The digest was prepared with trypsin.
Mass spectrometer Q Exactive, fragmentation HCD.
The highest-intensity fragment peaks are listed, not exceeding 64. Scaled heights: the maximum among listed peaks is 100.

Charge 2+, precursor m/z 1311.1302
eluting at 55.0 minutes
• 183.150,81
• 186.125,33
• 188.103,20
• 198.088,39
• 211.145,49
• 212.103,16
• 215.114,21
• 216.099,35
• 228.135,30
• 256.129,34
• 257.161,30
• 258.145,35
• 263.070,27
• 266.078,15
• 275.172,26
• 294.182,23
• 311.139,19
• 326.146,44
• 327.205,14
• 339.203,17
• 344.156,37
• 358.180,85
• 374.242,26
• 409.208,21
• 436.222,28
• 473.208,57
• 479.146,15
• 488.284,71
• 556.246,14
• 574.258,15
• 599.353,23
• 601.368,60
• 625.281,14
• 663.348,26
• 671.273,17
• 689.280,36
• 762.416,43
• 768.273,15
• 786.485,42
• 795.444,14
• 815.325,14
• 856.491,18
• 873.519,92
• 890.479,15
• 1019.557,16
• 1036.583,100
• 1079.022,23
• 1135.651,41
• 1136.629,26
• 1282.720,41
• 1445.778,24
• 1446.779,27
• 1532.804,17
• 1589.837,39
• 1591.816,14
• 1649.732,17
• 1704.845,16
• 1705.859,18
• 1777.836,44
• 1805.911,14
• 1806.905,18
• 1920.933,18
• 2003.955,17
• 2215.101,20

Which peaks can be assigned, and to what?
{"275.17": "y2 +QK", "374.24": "y3 +V", "488.28": "y4 +N", "601.37": "y5 +L", "786.49": "y6 +K[+57.0215]", "873.52": "y7 +S", "1036.58": "y8 +Y", "1135.65": "y9 +V", "1282.72": "y10 +F", "1445.78": "y11 +Y", "1532.80": "y12 +S", "1589.84": "y13 +G", "1805.91": "y15 +TD", "1920.93": "y16 +D", "216.10": "b2 +NT", "344.16": "b3 +Q", "257.16": "y2-H2O", "258.15": "y2-NH3", "856.49": "y7-NH3", "1019.56": "y8-NH3", "198.09": "b2-H2O", "326.15": "b3-H2O", "188.10": "a2", "183.15": "PI-CO internal", "211.15": "PI internal", "228.14": "LN internal", "263.07": "M[+15.9949]D internal", "311.14": "YF internal", "327.21": "LNV internal", "339.20": "QPI internal", "358.18": "PIM[+15.9949] internal", "436.22": "YSK[+57.0215] internal", "473.21": "PIM[+15.9949]D internal", "479.15": "M[+15.9949]DTD internal", "574.26": "PIM[+15.9949]DT internal", "689.28": "PIM[+15.9949]DTD internal", "1446.78": "y11 isotope", "1806.91": "y15 isotope"}

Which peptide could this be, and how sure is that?
NTQPIM[+15.9949]DTDGSYFVYSK[+57.0215]LNVQK, probability 0.85

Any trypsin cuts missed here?
None were missed.

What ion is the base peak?
The m/z 1036.583 peak is y8, meaning the last 8 residues (YSKLNVQK), charge 1+.